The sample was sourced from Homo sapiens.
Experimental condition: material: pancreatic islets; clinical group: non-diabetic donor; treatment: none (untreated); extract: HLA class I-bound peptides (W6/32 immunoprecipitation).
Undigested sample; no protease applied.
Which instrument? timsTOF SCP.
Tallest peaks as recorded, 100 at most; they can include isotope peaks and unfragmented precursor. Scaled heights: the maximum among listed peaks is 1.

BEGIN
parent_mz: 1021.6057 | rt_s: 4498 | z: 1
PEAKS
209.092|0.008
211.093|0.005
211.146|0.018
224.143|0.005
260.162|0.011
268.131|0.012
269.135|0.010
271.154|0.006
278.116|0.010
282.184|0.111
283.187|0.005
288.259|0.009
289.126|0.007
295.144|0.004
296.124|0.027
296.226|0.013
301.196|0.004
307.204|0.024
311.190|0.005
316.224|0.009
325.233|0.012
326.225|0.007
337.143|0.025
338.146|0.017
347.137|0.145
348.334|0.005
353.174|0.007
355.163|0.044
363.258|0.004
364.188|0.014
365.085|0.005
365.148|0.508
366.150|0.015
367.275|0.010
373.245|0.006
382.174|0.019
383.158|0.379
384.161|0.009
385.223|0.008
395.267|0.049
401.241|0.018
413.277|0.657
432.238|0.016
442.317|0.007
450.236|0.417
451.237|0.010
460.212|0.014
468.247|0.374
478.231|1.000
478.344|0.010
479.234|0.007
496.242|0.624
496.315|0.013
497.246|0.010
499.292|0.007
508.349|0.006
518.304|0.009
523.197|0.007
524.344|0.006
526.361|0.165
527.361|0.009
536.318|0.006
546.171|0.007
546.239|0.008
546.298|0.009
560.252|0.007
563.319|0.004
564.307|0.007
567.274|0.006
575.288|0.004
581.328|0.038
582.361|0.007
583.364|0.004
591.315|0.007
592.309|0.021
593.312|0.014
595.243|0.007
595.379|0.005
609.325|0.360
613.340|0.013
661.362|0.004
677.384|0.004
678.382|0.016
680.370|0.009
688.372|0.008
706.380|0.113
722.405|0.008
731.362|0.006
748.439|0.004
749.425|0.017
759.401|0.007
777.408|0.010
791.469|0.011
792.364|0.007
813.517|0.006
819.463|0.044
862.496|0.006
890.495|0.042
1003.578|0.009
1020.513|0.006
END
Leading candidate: (pyro)-QPSSLLPLAL
Assignment confidence: near certain, 99%
PTMs: cyclisation to pyroglutamate on the N-terminus | Chemical formula: C48H80N10O14 | Theoretical neutral mass: 1020.5855 Da | Precursor error: +12.6 ppm | Explained intensity: 72% | Protein match: Cathepsin D (CTSD, P07339) | Measured neutral mass: 1020.598 Da | Order not shown by the fragments: Q1-P2
Peak assignments: b2+ = 209.092, int(LP) = 211.146, a3+ = 268.131, int(PLA) = 282.184, int(PLA) iso1 = 283.187, b3+ = 296.124, y3+ = 316.224, a4+ = 355.163, b4+ = 383.158, b4+ iso1 = 384.161, y4-H2O+ = 395.267, int(SSLL) = 401.241, y4+ = 413.277, a5+ = 468.247, b5-H2O+ = 478.231, b5-H2O+ iso1 = 479.234, b5+ = 496.242, b5+ iso1 = 497.246, y5+ = 526.361, y5+ iso1 = 527.361, a6+ = 581.328, b6-H2O+ = 591.315, b6+ = 609.325, a7+ = 678.382, b7-H2O+ = 688.372, b7+ = 706.380, a8+ = 791.469, y8+ = 813.517, b8+ = 819.463, a9+ = 862.496, b9+ = 890.495, p-H2O+ = 1003.578